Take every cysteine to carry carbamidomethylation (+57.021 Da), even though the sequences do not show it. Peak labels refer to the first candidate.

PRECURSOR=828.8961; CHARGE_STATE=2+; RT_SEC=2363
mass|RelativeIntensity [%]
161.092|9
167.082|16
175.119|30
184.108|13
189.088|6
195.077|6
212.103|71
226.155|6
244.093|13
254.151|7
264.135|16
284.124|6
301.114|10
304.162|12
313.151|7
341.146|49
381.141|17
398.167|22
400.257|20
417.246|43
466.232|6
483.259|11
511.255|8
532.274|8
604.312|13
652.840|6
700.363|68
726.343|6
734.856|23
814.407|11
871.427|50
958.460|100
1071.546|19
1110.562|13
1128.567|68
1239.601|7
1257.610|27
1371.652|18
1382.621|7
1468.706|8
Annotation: y1 +R at 175.119; y2 +E at 304.162; y3 +I at 417.246; y4 +D at 532.274; y6 +PA at 700.363; y7 +N at 814.407; y8 +G at 871.427; y9 +S at 958.460; y10 +L at 1071.546; y11 +G at 1128.567; y12 +E at 1257.610; y13 +N at 1371.652; y14 +P at 1468.706; y14++ at 734.856; b2 +TS at 189.088; y11-H2O at 1110.562; y12-H2O at 1239.601; y14-NH3++ at 726.343; a2 at 161.092; internal-PN-CO at 184.108; internal-PN at 212.103; internal-NE at 244.093; internal-PAD at 284.124; internal-NEG at 301.114; internal-PNE at 341.146; internal-PNEG at 398.167; internal-PNEGL at 511.255
Possible identities:
1) TSPNEGLSGNPADIER (0.99)
Modified residues: none | Chemical formula: C67H109N21O28 | Monoisotopic mass: 1655.7751 Da | Matched intensity: 84% | Cleavages seen: 13 of 15 | Protein match: Calcium-transporting ATPase (ATP2B1, A0ABI7X7K9) | Location: 65-80 | Residues the ladder does not order: T1-S2, P11-A12

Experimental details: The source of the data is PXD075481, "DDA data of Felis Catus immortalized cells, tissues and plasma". Sample from Felis catus. The sample: material: brain tissue; health: healthy. The sample was digested using trypsin. Acquisition details: instrument Q Exactive HF, fragmentation HCD.